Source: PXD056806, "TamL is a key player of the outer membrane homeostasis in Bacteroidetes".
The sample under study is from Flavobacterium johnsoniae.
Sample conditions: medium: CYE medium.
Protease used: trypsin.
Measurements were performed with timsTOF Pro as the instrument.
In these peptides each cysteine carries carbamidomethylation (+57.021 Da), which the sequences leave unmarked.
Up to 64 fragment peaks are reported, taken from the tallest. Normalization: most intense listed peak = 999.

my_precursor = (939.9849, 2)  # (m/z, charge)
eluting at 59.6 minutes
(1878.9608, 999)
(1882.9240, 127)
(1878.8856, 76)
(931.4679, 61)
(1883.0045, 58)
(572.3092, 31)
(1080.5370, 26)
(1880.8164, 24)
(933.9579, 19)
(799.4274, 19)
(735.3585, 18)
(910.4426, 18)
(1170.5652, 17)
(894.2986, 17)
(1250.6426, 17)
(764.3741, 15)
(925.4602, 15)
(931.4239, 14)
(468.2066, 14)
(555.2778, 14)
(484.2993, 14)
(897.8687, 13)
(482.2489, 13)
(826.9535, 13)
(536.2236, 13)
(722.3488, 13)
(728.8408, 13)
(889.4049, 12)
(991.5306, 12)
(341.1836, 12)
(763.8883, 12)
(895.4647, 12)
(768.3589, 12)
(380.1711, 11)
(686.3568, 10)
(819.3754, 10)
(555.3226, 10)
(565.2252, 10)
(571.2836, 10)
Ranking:
  NDKLTGGLGLNYETLDR: 90%
Mods: none; Chemical formula: C80H131N23O29; Theoretical neutral mass: 1877.9483 Da; Precursor error: +3.7 ppm; Bond coverage: 5 of 16; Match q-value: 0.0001; Stretches of unproven order: N1-T5, G9-L10, N11-R17
Labelled peaks:
(1878.9608, 999) [parent]
(1882.9240, 127) [unknown]
(1878.8856, 76) [unknown]
(931.4679, 61) [parent-NH3²⁺]
(1883.0045, 58) [unknown]
(572.3092, 31) [b5]
(1080.5370, 26) [y9]
(1880.8164, 24) [unknown]
(933.9579, 19) [unknown]
(799.4274, 19) [b8]
(735.3585, 18) [unknown]
(910.4426, 18) [y7]
(1170.5652, 17) [unknown]
(894.2986, 17) [unknown]
(1250.6426, 17) [y11]
(764.3741, 15) [unknown]
(925.4602, 15) [unknown]
(931.4239, 14) [unknown]
(468.2066, 14) [unknown]
(555.2778, 14) [b5-NH3]
(484.2993, 14) [unknown]
(897.8687, 13) [unknown]
(482.2489, 13) [unknown]
(826.9535, 13) [unknown]
(536.2236, 13) [unknown]
(722.3488, 13) [unknown]
(728.8408, 13) [unknown]
(889.4049, 12) [unknown]
(991.5306, 12) [unknown]
(341.1836, 12) [unknown]
(763.8883, 12) [unknown]
(895.4647, 12) [unknown]
(768.3589, 12) [unknown]
(380.1711, 11) [unknown]
(686.3568, 10) [b7]
(819.3754, 10) [unknown]
(555.3226, 10) [unknown]
(565.2252, 10) [unknown]
(571.2836, 10) [unknown]